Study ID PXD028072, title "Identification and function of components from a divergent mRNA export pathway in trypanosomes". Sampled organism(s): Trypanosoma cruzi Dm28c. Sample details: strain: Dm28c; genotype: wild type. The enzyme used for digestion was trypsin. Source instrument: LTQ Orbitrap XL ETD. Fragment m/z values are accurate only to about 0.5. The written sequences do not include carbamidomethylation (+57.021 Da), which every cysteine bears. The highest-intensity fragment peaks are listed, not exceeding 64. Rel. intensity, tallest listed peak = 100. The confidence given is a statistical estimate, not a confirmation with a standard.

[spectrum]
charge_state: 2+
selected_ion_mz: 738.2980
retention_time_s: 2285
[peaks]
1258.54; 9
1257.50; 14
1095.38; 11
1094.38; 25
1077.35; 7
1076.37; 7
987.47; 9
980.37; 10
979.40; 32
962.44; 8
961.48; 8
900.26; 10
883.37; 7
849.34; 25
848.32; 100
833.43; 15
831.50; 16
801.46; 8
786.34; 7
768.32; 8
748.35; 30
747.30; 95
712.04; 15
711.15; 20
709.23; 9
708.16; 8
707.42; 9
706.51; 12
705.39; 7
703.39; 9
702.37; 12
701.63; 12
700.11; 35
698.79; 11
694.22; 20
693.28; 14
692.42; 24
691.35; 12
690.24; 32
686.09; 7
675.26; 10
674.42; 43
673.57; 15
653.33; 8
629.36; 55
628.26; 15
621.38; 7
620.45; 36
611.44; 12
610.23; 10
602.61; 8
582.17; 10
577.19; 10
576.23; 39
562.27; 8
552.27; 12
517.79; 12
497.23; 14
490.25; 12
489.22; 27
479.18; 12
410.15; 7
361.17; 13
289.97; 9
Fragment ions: 289.97 -> y2 +DR, 361.17 -> y3 +A, 489.22 -> y5 +GA, 576.23 -> y6 +S, 690.24 -> y7 +N, 747.30 -> y8 +G, 848.32 -> y9 +T, 979.40 -> y10 +M, 1094.38 -> y11 +D, 1257.50 -> y12 +Y, 629.36 -> y12++, 497.23 -> b4, 628.26 -> b5 +M, 786.34 -> b7 +TG, 900.26 -> b8 +N, 987.47 -> b9 +S, 1076.37 -> y11-H2O, 1077.35 -> y11-NH3, 620.45 -> y12-H2O++, 479.18 -> b4-H2O, 610.23 -> b5-H2O, 711.15 -> b6-H2O, 768.32 -> b7-H2O, 883.37 -> b8-NH3, 490.25 -> y5 13C, 577.19 -> y6 13C, 691.35 -> y7 13C, 748.35 -> y8 13C, 849.34 -> y9 13C, 980.37 -> y10 13C, 1095.38 -> y11 13C, 1258.54 -> y12 13C
Candidate: SMYDMTGNSGAADR
Certainty: firm, 99%
Error: -0.2 ppm
Bonds covered: 10 of 13
Source protein: Chaperone DNAJ protein (TCDM_05671, V5AY81)
Taxon: Trypanosoma cruzi
Residues whose order the peaks leave open: S1-M2, G10-A11, D13-R14